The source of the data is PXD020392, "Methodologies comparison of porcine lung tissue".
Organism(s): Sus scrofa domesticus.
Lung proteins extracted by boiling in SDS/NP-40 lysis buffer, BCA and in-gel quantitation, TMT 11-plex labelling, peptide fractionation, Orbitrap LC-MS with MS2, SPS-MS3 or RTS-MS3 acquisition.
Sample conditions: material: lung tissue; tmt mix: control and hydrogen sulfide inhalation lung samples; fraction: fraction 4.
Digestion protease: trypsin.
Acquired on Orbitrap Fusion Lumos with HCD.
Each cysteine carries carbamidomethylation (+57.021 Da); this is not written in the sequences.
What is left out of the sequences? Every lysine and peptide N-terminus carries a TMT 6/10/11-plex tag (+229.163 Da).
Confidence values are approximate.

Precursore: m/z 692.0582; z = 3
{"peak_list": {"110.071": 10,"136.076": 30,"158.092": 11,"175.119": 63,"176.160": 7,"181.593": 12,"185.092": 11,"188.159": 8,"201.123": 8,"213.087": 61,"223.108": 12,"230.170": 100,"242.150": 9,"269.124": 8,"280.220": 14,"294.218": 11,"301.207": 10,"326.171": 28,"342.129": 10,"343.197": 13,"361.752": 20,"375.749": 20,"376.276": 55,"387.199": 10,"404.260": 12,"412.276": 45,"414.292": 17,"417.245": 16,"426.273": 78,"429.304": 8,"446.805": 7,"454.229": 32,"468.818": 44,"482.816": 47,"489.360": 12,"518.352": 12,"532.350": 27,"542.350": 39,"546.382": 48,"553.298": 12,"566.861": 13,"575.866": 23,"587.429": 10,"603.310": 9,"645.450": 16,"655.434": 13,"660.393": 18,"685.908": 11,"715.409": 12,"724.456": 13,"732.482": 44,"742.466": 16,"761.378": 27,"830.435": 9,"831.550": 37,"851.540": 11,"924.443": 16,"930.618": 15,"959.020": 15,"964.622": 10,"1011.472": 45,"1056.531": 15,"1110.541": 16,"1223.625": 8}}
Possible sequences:
* KYTLVSYGTGELER (99%)
Monoisotopic mass: 2073.1512 Da | Explained intensity: 46% | Bonds covered: 11 of 13 | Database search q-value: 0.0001 | Protein: Synaptopodin-2 (SYNPO2, A0A4X1V8J5) | Species: Sus scrofa | Precursor neutral mass: 2073.153 Da | Stretches of unproven order: G10-E11, L12-E13
Explained peaks:
  136.076 immonium Y
  158.092 y1-17
  175.119 y1
  230.170 cleaved tag
  294.218 b1^2
  375.749 b2^2
  417.245 y3
  426.273 b3^2
  482.816 b4^2
  532.350 b5^2
  566.861 b6-18^2
  575.866 b6^2
  587.429 b1
  603.310 y5
  685.908 b8^2
  732.482 b2-18
  761.378 y7
  851.540 b3
  924.443 y8
  964.622 b4
  1011.472 y9
  1110.541 y10
  1223.625 y11